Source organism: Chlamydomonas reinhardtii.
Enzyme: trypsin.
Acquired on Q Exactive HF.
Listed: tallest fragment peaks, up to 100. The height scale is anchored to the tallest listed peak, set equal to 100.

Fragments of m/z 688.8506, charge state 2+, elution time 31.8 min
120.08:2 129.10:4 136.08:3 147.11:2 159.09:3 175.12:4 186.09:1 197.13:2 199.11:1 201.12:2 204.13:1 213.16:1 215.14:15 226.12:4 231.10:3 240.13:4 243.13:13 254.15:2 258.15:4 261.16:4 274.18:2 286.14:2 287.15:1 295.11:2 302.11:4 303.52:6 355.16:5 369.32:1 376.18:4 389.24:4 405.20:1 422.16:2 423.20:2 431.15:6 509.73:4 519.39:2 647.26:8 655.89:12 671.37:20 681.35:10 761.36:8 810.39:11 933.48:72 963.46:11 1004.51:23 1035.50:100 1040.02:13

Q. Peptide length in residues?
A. The peptide has 11 residues.

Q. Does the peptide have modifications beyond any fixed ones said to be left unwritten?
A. No, nothing to report.

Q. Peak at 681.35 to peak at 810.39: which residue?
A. The peaks are 129.04 apart, matching glutamate (E) with residue mass 129.04.

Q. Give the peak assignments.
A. 147.11 y1 +K; 389.24 y3 +LE; 681.35 y5 +YE; 810.39 y6 +E; 1035.50 y8 +PQ; 243.13 b2 +EL; 129.10 y1-H2O; 258.15 y2-H2O; 509.73 y8-NH3^2+; 215.14 a2; 197.13 internal-VP; 213.16 internal-LV; 226.12 internal-PQ; 355.16 internal-PQE; 136.08 imm. Y

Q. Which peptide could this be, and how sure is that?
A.
#1 ELVPQEYELEK (prob. 99%)

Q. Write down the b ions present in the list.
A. b2.

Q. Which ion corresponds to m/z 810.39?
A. mz=810.39; ion=y6; description=the last 6 residues (EYELEK), charge 1+

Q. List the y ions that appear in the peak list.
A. y1, y3, y5, y6 and y8.

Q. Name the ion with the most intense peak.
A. The ion y8 gives the peak at m/z 1035.50; it corresponds to the last 8 residues (PQEYELEK), charge 1+.